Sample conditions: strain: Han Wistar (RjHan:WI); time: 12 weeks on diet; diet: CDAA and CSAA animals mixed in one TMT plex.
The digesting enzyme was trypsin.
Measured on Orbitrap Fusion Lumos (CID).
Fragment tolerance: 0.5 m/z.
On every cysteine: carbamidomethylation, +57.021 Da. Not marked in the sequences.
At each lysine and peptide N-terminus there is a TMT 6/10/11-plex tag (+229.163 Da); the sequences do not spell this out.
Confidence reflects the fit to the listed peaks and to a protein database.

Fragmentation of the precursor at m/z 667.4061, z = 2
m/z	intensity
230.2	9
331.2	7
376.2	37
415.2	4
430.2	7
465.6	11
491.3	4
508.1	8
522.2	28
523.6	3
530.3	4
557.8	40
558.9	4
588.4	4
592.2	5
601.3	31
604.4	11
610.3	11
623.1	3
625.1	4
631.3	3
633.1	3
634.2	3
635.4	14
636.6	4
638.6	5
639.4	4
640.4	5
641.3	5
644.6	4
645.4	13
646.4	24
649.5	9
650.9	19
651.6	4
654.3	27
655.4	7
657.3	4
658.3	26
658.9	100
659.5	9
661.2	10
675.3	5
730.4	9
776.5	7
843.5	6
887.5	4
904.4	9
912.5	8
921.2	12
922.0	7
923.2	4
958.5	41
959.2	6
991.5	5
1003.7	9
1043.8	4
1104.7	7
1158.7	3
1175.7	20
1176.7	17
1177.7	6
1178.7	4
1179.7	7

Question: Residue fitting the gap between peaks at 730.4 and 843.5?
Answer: A difference of 113.1 is observed; it matches leucine or isoleucine (L/I), residue mass 113.1.

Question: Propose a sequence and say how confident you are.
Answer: TVQTALDK (0.99)

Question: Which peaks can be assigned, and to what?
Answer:
331.2 → b1
376.2 → y1
430.2 → b2
491.3 → y2
530.3 → a3
604.4 → y3
641.3 → b4-H2O
658.9 → prec-H2O(2+)
730.4 → b5
776.5 → y5
843.5 → b6
887.5 → y6-NH3
904.4 → y6
958.5 → b7
1003.7 → y7